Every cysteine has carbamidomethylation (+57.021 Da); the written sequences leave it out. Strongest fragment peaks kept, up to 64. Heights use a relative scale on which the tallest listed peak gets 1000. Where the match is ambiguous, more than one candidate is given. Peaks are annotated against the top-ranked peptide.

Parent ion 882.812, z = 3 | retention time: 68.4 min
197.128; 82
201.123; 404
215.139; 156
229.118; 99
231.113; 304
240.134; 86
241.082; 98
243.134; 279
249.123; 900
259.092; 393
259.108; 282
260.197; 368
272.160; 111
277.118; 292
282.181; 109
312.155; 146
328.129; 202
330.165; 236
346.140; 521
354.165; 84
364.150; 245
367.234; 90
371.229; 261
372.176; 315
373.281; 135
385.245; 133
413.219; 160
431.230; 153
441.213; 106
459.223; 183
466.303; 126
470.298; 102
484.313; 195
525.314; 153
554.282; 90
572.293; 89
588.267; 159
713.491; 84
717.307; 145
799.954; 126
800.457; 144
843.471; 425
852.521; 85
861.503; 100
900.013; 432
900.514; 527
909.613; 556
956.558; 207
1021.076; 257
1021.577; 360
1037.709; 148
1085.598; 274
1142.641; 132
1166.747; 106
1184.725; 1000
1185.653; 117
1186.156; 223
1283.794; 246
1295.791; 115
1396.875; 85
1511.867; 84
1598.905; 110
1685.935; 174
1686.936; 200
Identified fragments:
internal PV	197.128
internal SL	201.123
internal LE-CO	215.139
internal EE-H2O	241.082
internal LE	243.134
a2	249.123
internal EE	259.092
b2-H2O	259.108
y2	260.197
b2	277.118
internal SLE-H2O	312.155
internal SLE	330.165
b3-H2O	346.140
internal LEE-H2O	354.165
b3	364.150
internal LEE	372.176
y3	373.281
b4-H2O	459.223
b5-H2O	588.267
y6	713.491
b6-H2O	717.307
y14^2+	799.954
y14^2+ 13C	800.457
y15^2+	843.471
y16^2+	900.013
y16^2+ 13C	900.514
y8	909.613
y17^2+	956.558
y18^2+	1021.076
y18^2+ 13C	1021.577
y9	1037.709
y19^2+	1085.598
y10	1166.747
y21^2+	1185.653
y21^2+ 13C	1186.156
y11	1295.791
y13	1511.867
y14	1598.905
y15	1685.935
y15 13C	1686.936
Rank 1: EFSLEEILSSSEEEKPVLNLILK
ID confidence: 0.99
Modifications: none | Calculated monoisotopic mass: 2645.4051 Da | Matched intensity: 71% | Protein's organism: Coprothermobacter proteolyticus | Precursor neutral mass: 2645.414 Da

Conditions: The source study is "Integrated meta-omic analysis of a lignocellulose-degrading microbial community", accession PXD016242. Sample details: organism: SEM1b microbial consortium (Ruminiclostridium thermocellum, Coprothermobacter proteolyticus, Methanothermobacter thermautotrophicus and others); material: cells from culture; medium: spruce cellulose medium; time: 23 h. The peptides result from digestion with trypsin. Mass spectrometer Q Exactive, fragmentation HCD.